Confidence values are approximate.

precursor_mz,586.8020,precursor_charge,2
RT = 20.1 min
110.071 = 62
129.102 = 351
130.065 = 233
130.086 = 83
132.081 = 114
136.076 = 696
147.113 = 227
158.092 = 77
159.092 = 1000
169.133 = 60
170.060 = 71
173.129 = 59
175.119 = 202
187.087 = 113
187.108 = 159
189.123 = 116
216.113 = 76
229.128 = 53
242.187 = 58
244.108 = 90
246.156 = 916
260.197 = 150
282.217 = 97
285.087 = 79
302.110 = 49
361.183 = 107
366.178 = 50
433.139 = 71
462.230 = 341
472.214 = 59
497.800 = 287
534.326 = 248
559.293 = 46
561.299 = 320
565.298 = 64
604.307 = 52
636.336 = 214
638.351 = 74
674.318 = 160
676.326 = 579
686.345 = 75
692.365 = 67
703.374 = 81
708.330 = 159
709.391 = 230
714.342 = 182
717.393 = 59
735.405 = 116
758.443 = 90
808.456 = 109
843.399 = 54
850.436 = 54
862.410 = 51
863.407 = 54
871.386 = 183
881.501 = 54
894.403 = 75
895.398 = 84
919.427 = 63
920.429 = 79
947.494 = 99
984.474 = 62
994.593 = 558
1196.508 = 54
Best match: VHELNDYIVA - 0.50
Labelled peaks: 110.071 = imm(H); 136.076 = imm(Y); 189.123 = y2; 366.178 = b3; 676.326 = y6-H2O; 708.330 = b6; 843.399 = a7; 871.386 = b7; 919.427 = y8-NH3; 984.474 = b8

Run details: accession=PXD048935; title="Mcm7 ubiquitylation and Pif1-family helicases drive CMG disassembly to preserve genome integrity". The sample is from Saccharomyces cerevisiae. The proteins were cleaved with trypsin. MS instrument: Orbitrap Exploris 480.